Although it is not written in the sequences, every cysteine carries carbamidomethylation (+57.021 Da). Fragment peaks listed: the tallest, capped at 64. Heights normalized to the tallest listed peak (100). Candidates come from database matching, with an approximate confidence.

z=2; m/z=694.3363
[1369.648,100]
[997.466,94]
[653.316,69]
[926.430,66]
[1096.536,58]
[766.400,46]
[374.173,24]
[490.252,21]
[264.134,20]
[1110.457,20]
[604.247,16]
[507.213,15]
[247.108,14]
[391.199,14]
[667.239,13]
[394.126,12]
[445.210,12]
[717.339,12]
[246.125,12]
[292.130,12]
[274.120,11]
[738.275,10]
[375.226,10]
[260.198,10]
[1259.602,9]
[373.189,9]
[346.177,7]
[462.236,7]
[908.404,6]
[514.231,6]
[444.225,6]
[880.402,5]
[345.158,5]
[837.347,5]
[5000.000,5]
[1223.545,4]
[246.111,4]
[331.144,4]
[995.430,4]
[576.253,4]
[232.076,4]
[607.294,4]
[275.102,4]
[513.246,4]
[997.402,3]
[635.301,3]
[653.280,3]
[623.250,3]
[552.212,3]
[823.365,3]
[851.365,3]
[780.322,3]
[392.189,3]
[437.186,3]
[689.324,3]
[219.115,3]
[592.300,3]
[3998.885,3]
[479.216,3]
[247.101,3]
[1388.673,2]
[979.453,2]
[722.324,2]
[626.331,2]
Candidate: QYVACIYDDLK, probability 99%
Precursor error: +6.5 ppm
Ions assigned: {"232.076": "int. AC", "260.198": "y2", "264.134": "a2", "274.120": "b2-H2O", "275.102": "b2-NH3", "292.130": "b2", "331.144": "int. VAC", "345.158": "int. ACI", "373.189": "b3-H2O", "374.173": "b3-NH3", "375.226": "y3", "391.199": "b3", "394.126": "int. YDD", "437.186": "int. CIY", "444.225": "b4-H2O", "445.210": "b4-NH3", "462.236": "b4", "490.252": "y4", "507.213": "int. IYDD", "552.212": "int. CIYD", "635.301": "y5-H2O", "653.316": "y5", "717.339": "b6-H2O", "766.400": "y6", "880.402": "b7-H2O", "926.430": "y7", "979.453": "y8-H2O", "995.430": "b8-H2O", "997.466": "y8", "1096.536": "y9", "1110.457": "b9-H2O", "1223.545": "b10-H2O", "1259.602": "y10"}

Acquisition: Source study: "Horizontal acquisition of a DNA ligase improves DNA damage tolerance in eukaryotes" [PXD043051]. Sample origin: Adineta vaga. Experimental condition: material: whole animal soluble protein extract. Proteolytic enzyme: trypsin. The data come from timsTOF Pro.